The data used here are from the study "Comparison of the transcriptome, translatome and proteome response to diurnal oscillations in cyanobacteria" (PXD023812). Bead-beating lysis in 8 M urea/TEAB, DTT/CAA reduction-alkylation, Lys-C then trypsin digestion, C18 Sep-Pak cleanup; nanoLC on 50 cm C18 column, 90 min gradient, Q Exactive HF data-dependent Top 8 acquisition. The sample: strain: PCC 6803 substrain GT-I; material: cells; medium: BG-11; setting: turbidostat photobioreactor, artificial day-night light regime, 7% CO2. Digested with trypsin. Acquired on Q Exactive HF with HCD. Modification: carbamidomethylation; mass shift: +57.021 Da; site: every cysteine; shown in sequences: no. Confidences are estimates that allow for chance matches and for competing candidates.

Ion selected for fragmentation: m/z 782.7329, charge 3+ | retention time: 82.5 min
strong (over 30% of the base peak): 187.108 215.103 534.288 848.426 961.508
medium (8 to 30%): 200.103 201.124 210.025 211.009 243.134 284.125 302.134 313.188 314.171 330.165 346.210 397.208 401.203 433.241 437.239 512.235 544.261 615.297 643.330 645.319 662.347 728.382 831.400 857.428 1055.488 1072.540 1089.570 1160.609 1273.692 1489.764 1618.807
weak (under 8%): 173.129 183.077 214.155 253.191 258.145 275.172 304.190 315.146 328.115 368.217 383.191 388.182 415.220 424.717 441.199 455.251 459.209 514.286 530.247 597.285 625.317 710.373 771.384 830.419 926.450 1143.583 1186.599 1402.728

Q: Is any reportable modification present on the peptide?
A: No, nothing to report.

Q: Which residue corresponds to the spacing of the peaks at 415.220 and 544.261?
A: For a gap of 129.041, the match is glutamate (E), with residue mass 129.043.

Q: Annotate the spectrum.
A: y2+ (275.172), y3+ (346.210), y4+ (433.241), y5+ (534.288), y6+ (662.347), y7+ (848.426), y7++ (424.717), y8+ (961.508), y9+ (1089.570), y10+ (1160.609), y11+ (1273.692), y12+ (1402.728), y13+ (1489.764), y14+ (1618.807), b2+ (215.103), b3+ (302.134), b4+ (415.220), b5+ (544.261), b6+ (615.297), b7+ (728.382), b8+ (857.428), y2-NH3+ (258.145), y6-NH3+ (645.319), y7-H2O+ (830.419), y7-NH3+ (831.400), y9-NH3+ (1072.540), y10-NH3+ (1143.583), b3-H2O+ (284.125), b4-H2O+ (397.208), b6-H2O+ (597.285), b7-H2O+ (710.373), b9-H2O+ (926.450), b10-H2O+ (1055.488), a2+ (187.108), internal-SL-CO (173.129), internal-AQ (200.103), internal-SL (201.124), internal-LE (243.134), internal-LAQ (313.188), internal-LEA (314.171), internal-WQ (315.146), internal-SLE (330.165), internal-QTSA (388.182), internal-SLEA (401.203), internal-IESE (459.209)

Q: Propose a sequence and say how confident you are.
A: DVSLEAIESELAQIWQTSAQK - very high, 99%